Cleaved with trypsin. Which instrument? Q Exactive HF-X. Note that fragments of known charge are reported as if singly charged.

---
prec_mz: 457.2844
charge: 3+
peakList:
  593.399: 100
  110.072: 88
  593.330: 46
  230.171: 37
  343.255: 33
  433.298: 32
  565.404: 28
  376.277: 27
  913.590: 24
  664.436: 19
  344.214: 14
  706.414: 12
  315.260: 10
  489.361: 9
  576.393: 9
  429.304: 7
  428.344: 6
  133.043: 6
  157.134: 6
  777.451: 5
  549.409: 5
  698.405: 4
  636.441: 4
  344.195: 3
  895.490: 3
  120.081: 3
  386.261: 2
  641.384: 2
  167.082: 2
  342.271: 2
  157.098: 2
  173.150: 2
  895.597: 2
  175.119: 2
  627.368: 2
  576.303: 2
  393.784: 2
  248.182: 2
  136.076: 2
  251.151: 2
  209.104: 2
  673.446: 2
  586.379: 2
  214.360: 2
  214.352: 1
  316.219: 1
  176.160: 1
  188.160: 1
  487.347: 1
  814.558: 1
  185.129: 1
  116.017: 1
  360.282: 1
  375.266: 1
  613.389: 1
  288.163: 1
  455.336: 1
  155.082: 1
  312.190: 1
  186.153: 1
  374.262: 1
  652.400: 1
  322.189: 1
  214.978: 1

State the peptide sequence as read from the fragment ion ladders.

Taking the precursor at m/z 457.2844 with its charge of 3+, we get a neutral mass of 1368.831 Da.

The y series goes from the C-terminus, and its starting value is water plus a proton (19.018):
y1 376.277: +357.259 = K(+229.16)
y2 433.298: +57.021 = G
y3 593.330: +160.032 = C(+57.02)
y4 706.414: +113.084 = L/I
y5 777.451: +71.037 = A
MH+ minus the last y ion: 592.39 = a gap, not read here

Stepping through the b ions from the N-terminus, beginning from a proton (1.007):
b1 343.255: +342.248 = L/I with the terminal +229.16
b3 593.399: +250.144 = a mass that would fit H + L/I
b4 664.436: +71.037 = A

Result: (+229.16)-L<250.144>ALC(+57.02)GK(+229.16), incomplete where a mass is shown. Read L as L or I.

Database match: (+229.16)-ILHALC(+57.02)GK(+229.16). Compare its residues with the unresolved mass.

Gap 250.144 -> LH (250.143)
Calculated mass 1368.832 Da; observed 1368.831 Da.

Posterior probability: 0.99
Fragment ions:
110.07	Imm-H
133.04	Imm-C(cam)
157.13	internal AL-CO
185.13	internal AL
209.10	internal HA
230.17	intact tag
251.15	internal LH
315.26	a_1
322.19	internal LHA
343.26	b_1
376.28	y_1
428.34	a_2
433.30	y_2
565.40	a_3
576.30	y_3-NH3
593.33	y_3
593.40	b_3
636.44	a_4
664.44	b_4
706.41	y_4
777.45	y_5